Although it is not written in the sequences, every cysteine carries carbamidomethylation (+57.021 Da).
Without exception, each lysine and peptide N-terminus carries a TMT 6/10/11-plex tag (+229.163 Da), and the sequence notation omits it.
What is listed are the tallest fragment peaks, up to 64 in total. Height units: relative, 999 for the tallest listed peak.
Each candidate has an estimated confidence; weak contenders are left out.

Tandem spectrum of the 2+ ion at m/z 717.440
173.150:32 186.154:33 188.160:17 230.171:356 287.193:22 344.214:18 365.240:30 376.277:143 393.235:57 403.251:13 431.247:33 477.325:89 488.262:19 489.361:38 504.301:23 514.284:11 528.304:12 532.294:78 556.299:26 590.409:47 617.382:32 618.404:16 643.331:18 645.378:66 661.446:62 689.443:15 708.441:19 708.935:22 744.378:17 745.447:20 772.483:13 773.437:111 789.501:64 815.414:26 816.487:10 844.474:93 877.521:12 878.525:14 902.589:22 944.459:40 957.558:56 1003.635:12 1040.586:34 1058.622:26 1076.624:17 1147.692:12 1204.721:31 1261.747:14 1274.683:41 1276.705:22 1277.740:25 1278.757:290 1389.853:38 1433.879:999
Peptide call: GGSTIQALTK (confident)
Mods: only the fixed ones; Formula: C57[13C]8H114N14[15N]2O19; Matched intensity: 72%; Protein match: Polyribonucleotide nucleotidyltransferase (pnp, Q0KCT4); Location: 574-583; Observed mass: 1432.865 Da
Matched peaks:
173.150 32 ?
186.154 33 ?
188.160 17 ?
230.171 356 tag ion
287.193 22 b1
344.214 18 b2
365.240 30 ?
376.277 143 y1
393.235 57 ?
403.251 13 a3
431.247 33 b3
477.325 89 y2
488.262 19 ?
489.361 38 ?
504.301 23 a4
514.284 11 b4-H2O
528.304 12 ?
532.294 78 b4
556.299 26 ?
590.409 47 y3
617.382 32 a5
618.404 16 ?
643.331 18 ?
645.378 66 b5
661.446 62 y4
689.443 15 ?
708.441 19 precursor-H2O^2
708.935 22 precursor-NH3^2
744.378 17 ?
745.447 20 a6
772.483 13 y5-NH3
773.437 111 b6
789.501 64 y5
815.414 26 ?
816.487 10 ?
844.474 93 b7
877.521 12 ?
878.525 14 ?
902.589 22 y6
944.459 40 ?
957.558 56 b8
1003.635 12 y7
1040.586 34 ?
1058.622 26 ?
1076.624 17 ?
1147.692 12 y9
1204.721 31 ?
1261.747 14 ?
1274.683 41 ?
1276.705 22 ?
1277.740 25 ?
1278.757 290 ?
1389.853 38 ?
1433.879 999 precursor

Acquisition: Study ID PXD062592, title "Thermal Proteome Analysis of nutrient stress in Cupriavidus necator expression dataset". Sample source (organism): Cupriavidus necator H16. Sample details: strain: H16; material: cells. Enzyme: trypsin. The experiment used Q Exactive as its mass spectrometer. Charge deconvolution was applied to those fragments whose charge was readable.